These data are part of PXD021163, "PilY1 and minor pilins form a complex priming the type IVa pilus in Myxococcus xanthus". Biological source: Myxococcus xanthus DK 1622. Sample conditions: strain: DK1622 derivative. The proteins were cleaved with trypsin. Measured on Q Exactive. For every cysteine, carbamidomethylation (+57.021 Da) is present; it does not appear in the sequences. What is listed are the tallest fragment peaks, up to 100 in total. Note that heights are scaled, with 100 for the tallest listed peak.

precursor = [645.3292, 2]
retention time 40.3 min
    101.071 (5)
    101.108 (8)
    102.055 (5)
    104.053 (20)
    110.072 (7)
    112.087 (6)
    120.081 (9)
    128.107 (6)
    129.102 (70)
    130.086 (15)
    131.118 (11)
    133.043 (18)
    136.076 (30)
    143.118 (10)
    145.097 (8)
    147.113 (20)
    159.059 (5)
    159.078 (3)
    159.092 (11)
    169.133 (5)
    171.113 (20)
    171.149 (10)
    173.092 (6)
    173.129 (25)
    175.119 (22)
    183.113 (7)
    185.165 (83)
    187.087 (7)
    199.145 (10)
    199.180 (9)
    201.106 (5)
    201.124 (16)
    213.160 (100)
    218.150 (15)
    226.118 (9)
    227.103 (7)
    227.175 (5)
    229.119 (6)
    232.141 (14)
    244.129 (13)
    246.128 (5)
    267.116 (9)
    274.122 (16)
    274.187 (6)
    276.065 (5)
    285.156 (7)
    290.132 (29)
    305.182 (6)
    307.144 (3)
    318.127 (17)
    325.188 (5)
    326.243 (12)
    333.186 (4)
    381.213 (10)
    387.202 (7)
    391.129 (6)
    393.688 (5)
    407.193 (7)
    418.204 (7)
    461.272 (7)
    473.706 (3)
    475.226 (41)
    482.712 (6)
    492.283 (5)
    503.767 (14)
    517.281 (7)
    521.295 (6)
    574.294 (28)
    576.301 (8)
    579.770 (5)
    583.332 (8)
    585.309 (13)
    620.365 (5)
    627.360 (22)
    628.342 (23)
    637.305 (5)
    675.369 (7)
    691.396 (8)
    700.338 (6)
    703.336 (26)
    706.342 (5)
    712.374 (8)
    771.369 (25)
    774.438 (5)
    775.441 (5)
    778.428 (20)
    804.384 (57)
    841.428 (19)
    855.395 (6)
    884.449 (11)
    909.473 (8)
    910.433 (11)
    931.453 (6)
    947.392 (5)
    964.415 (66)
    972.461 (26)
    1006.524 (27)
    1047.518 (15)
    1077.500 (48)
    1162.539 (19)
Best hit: VLLCTEVGGEGR
Estimated probability: 99%
Formula: C53H92N16O19S; Error: -0.5 ppm; Bonds covered: 9 of 11; Taxon: Myxococcus xanthus; Precursor neutral mass: 1288.644 Da; Stretches of unproven order: V1-L2, G9-E10
Identified fragments:
ion	m/z
immonium E	102.055
immonium R-NH3	112.087
immonium C(cam)	133.043
y1	175.119
a2	185.165
b2	213.160
y2	232.141
b3	326.243
internal-CTE	391.129
y8-H2O++	393.688
y4	418.204
y9-H2O++	473.706
y5	475.226
y9++	482.712
y6	574.294
y7	703.336
y8	804.384
y9-NH3	947.392
y9	964.415
y10	1077.500